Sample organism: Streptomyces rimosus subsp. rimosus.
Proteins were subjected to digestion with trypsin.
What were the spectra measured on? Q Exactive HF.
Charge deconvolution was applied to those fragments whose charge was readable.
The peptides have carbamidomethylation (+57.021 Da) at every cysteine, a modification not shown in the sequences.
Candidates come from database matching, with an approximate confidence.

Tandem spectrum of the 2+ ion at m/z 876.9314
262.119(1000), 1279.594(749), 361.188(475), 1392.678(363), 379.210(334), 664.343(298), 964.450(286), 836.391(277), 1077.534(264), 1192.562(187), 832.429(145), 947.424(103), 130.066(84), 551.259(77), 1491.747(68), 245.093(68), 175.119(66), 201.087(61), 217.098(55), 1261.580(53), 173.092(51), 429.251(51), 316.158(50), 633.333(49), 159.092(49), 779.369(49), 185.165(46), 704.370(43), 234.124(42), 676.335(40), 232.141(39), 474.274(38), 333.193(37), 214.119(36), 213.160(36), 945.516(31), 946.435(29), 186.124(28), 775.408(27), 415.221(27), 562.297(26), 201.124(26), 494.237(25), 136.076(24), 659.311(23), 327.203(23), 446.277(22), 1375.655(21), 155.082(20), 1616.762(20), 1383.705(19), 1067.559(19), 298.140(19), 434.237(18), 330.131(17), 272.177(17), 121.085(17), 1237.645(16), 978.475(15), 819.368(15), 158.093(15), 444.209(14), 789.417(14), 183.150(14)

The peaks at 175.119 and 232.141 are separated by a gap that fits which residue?
That is a gap of 57.022, so it matches glycine (G) (residue mass 57.021).

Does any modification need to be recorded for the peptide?
None.

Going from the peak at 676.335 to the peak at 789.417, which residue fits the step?
The residue matching the gap of 113.082 is leucine or isoleucine (L/I), residue mass 113.084.

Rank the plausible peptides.
FNVISDIQGDLGDFGR
Estimated confidence: very strong, 99%
Could also be: n/a

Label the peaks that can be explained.
m/z 175.119: y1
m/z 232.141: y2
m/z 379.210: y3
m/z 494.237: y4
m/z 551.259: y5
m/z 664.343: y6
m/z 779.369: y7
m/z 836.391: y8
m/z 964.450: y9
m/z 1077.534: y10
m/z 1192.562: y11
m/z 1279.594: y12
m/z 1392.678: y13
m/z 1491.747: y14
m/z 262.119: b2
m/z 361.188: b3
m/z 474.274: b4
m/z 676.335: b6
m/z 789.417: b7
m/z 158.093: y1-NH3
m/z 819.368: y8-NH3
m/z 946.435: y9-H2O
m/z 947.424: y9-NH3
m/z 1261.580: y12-H2O
m/z 1375.655: y13-NH3
m/z 245.093: b2-NH3
m/z 659.311: b6-NH3
m/z 234.124: a2
m/z 333.193: a3
m/z 446.277: a4
m/z 185.165: internal VI-CO
m/z 186.124: internal NV-CO
m/z 201.124: internal IS
m/z 213.160: internal VI
m/z 214.119: internal NV
m/z 327.203: internal NVI
m/z 415.221: internal VISD
m/z 444.209: internal SDIQ